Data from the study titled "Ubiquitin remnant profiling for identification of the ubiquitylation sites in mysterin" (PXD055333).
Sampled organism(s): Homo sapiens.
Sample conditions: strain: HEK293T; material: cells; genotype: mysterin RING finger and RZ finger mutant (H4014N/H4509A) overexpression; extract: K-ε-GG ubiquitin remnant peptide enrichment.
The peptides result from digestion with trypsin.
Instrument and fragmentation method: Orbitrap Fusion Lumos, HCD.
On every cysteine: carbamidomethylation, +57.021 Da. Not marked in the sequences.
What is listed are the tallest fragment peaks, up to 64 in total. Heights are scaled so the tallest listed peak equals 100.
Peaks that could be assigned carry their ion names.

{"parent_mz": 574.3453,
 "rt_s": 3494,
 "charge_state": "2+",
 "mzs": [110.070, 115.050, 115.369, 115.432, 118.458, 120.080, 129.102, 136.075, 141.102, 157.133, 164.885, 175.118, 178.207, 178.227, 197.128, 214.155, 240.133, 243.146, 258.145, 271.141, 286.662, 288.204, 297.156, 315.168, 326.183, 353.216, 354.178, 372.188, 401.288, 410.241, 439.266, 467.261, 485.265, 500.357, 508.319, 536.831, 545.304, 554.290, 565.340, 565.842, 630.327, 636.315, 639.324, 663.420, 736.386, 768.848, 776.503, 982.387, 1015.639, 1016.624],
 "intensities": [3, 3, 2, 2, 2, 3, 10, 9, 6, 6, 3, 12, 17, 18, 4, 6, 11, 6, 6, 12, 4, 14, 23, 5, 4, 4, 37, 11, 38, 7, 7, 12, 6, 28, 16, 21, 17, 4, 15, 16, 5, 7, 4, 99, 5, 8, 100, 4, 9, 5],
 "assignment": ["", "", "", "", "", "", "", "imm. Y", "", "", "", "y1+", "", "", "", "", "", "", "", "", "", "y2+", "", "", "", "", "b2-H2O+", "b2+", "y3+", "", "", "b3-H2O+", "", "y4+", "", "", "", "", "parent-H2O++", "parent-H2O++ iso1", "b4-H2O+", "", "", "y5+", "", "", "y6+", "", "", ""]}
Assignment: EK(+114.04)IYVLLR (0.99)
Mods: a diglycine remnant of ubiquitin on K2 | Chemical formula: C53H90N14O14 | From protein: Enhancer of rudimentary homolog (ERH, P84090) | Position in protein: 89-96 | Stretches of unproven order: E1-K2